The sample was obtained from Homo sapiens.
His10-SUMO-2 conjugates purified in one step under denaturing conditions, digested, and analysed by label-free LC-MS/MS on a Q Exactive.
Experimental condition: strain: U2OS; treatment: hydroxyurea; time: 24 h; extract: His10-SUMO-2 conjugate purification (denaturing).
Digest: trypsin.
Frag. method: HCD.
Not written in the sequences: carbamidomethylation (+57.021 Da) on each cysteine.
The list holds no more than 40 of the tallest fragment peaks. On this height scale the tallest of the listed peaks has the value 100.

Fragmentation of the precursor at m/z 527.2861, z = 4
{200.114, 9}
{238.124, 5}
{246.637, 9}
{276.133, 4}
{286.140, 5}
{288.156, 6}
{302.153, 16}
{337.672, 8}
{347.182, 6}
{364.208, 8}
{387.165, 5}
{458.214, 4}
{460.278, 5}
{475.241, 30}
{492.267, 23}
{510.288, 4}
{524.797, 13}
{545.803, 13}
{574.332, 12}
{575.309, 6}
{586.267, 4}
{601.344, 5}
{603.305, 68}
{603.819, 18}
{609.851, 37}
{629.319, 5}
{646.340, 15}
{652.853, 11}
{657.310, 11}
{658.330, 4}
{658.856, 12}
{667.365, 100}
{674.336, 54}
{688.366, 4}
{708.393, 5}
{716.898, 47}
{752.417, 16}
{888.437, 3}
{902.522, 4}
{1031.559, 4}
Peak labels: y7++ = 460.278, y8++ = 524.797, y9++ = 574.332, y10++ = 609.851, y11++ = 667.365, y12++ = 716.898, y13++ = 752.417, b1 = 200.114, b2 = 347.182, b3 = 475.241, b3++ = 238.124, b4 = 603.305, b4++ = 302.153, b5 = 674.336, b5++ = 337.672, b7 = 888.437, y7-NH3 = 902.522, y8-NH3 = 1031.559, y11-NH3++ = 658.856, b3-NH3 = 458.214, b4-NH3 = 586.267, b5-NH3 = 657.310, a5 = 646.340, int. FQ = 276.133, int. AVD = 286.140
Match: [Carbamyl]-RFQQAVDAVEEFLRRAK (confidence 0.99)
Precursor mass error: +1.1 ppm
Matched intensity: 80%
Bonds covered: 10 of 16
Protein match: Cytokine-like nuclear factor N-PAC (GLYR1, Q49A26)
Protein's organism: Homo sapiens
Order taken from the database: E11-K17